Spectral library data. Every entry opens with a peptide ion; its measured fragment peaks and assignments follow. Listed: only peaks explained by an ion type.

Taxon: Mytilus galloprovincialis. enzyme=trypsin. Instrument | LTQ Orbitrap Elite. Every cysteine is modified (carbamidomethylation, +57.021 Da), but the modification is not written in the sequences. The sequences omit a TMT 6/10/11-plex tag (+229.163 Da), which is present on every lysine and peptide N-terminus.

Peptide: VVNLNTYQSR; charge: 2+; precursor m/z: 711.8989
136.076 29 imm. Y
158.092 12 y1-NH3
175.119 29 y1
230.170 100 tag ion
301.244 17 a1
329.239 37 b1
373.183 8 y3-NH3
428.307 17 b2
542.348 32 b3
655.432 21 b4
768.368 10 y6
769.475 37 b5
852.509 9 b6-H2O
870.525 21 b6
881.444 10 y7
995.492 29 y8
1094.559 37 y9
Est. probability: 99%

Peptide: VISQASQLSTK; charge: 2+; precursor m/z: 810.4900
230.170 100 tag ion
301.244 41 a1
329.238 62 b1
376.276 17 y1
414.331 14 a2
442.323 27 b2
477.323 21 y2
529.353 25 b3
564.355 23 y3
657.414 29 b4
677.439 46 y4
728.449 30 b5
815.479 27 b6
915.541 16 a7
943.534 17 b7
963.568 40 y7
1178.650 71 y9
1291.727 26 y10
Est. probability: 99%